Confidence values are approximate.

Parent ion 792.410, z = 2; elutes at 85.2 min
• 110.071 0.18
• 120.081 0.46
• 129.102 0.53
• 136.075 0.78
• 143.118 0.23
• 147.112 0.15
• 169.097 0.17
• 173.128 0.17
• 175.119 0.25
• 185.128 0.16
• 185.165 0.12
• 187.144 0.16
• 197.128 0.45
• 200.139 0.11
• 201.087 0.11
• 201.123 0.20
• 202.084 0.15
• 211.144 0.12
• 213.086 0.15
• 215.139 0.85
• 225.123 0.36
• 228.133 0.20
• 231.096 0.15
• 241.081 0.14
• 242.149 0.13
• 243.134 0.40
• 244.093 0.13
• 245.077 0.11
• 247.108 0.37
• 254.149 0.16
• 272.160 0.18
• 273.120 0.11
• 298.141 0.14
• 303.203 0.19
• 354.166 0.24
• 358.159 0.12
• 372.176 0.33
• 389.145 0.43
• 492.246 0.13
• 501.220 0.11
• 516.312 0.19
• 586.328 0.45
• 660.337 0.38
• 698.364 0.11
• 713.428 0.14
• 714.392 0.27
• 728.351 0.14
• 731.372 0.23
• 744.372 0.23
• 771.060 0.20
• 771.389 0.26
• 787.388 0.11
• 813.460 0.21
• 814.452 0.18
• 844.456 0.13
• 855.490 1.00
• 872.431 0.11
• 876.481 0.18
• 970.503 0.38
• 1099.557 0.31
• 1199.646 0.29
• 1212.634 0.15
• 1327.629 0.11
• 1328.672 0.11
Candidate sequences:
  EIELEDPLENVGVK (prob. 0.99)
Mods: none; Molecular formula: C69H114N16O26; Monoisotopic mass: 1582.8090 Da; Explained intensity: 31%; Bond coverage: 7 of 13
Annotation: 129.102 = y1-H2O; 147.112 = y1; 215.139 = a2; 225.123 = b2-H2O; 243.134 = b2; 303.203 = y3; 354.166 = b3-H2O; 358.159 = int(LED); 372.176 = b3; 516.312 = y5; 855.490 = y8; 1099.557 = y10; 1212.634 = y11

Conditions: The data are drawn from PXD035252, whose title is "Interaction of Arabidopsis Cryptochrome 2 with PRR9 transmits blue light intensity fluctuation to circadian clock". Source organism: Arabidopsis thaliana. Conditions of this sample: genotype: PRR9:PRR9-GFP transgenic; material: seedlings; treatment: blue light 40 µmol m-2 s-1; time: 5 h blue light from ZT0 (ZT5); medium: MS medium with 3% sucrose; extract: GFP-Trap immunoprecipitation of PRR9-GFP, on-bead trypsin digest. Proteins were proteolysed with trypsin. The fragmentation method was HCD, and the measurements were made on Orbitrap Fusion Lumos.